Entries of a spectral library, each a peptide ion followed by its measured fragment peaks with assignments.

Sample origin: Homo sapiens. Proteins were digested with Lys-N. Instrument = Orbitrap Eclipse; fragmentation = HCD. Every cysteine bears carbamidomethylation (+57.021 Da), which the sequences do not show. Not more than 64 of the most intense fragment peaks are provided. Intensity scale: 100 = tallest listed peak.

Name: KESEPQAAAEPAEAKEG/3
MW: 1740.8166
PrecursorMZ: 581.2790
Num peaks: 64
129.102 54
141.102 9 internal PA-CO
143.081 9 internal AA
169.096 18 internal PA
173.091 7 b3++
187.071 9 y2-H2O+
200.140 10 internal AK
201.087 19 internal AE
226.118 19 internal PQ
229.038 7
240.135 7 b2-H2O+
252.133 5
263.136 6
272.124 8 internal AAE
294.653 11
297.155 9 internal PQA
298.139 20 internal AEP
329.182 7 internal EAK
333.178 16 y3+
350.168 27 b6++
351.175 65 y7++
368.191 8 internal PQAA
369.175 24 internal AAEP
376.680 5 b7-H2O++
377.177 4 b7-NH3++
385.687 42 b7++
400.220 4 internal AEAK
404.211 16 y4+
409.169 5
421.206 18 b8++
456.725 8 b9++
474.219 27 b4+
497.270 21 internal PAEAK
515.239 6 y5-H2O+
529.263 4
533.257 14 y5+
568.274 8 internal PQAAAE
571.275 4 b5+
572.272 5
575.992 4
588.295 17
604.288 22 y6+
608.304 12
626.315 14 internal PAEAKE
652.821 6
699.329 41 b6+
701.344 100 y7+
737.351 7
742.366 7
752.367 6 b7-H2O+
770.367 53 b7+
812.358 8
813.394 7
824.377 5 b8-NH3+
826.400 8
830.392 10 y8+
841.402 35 b8+
884.446 4 a9+
894.428 4 b9-H2O+
901.428 12 y9+
903.398 5
912.436 26 b9+
930.283 4
1041.480 15 b10+
Confidence: 99%

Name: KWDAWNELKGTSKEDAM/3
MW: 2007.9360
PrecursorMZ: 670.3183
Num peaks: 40
129.102 100
129.114 9
130.065 6
148.060 6
150.058 12 y1+
159.091 28 immonium W
170.061 5
185.090 6
187.072 6 internal DA
221.095 6 y2+
229.029 42
298.152 9 b2-NH3+
373.148 10 internal WDA
453.932 6
472.279 6
483.730 8 y9++
485.238 7
611.311 7
616.229 8
618.266 7
649.339 6
664.644 10 parent-NH3+++
680.300 6 y6+
687.325 9 b5+
746.369 10
755.369 8
790.384 8 y14++
831.397 9
838.355 26 y8+
839.378 11 y15-NH3++
847.895 11 y15++
849.410 8
913.381 8 b7-NH3+
930.432 15 b16++
931.420 9
940.927 11 y16++
966.453 16 y9+
1079.541 7 y10+
1508.712 7 y13+
2038.710 8
Confidence: 99%

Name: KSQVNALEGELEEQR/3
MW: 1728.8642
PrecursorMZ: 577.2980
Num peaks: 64
120.081 18
129.102 100
130.050 12
132.102 18
136.076 19
156.077 11
175.119 8 y1+
229.035 28
239.095 8
303.179 8 y2+
353.194 8
355.070 27
391.678 7
447.212 11
455.724 35
469.705 42
489.904 9
506.242 8
511.254 8
511.742 10
511.916 9
513.218 27
518.610 10
520.246 32 b10-NH3++
546.256 9
547.782 9
550.750 8
554.753 11
555.639 13
555.963 9
557.302 8 b5+
559.754 10
560.250 11
561.263 18 y4+
563.272 14
568.258 28
568.759 56
571.327 8
571.635 8
612.319 9
628.338 22 b6+
638.590 9
674.349 24 y5+
709.365 9
734.371 10
735.869 10
741.421 12 b7+
742.875 17
782.365 9
791.901 10
799.435 10
799.917 9
801.347 38
807.448 8
816.423 8
851.428 7
860.401 28 y7+
861.424 10
938.404 28
948.386 8
971.454 9 y8-H2O+
989.463 12 y8+
1007.426 8
1025.443 46
Confidence: 90%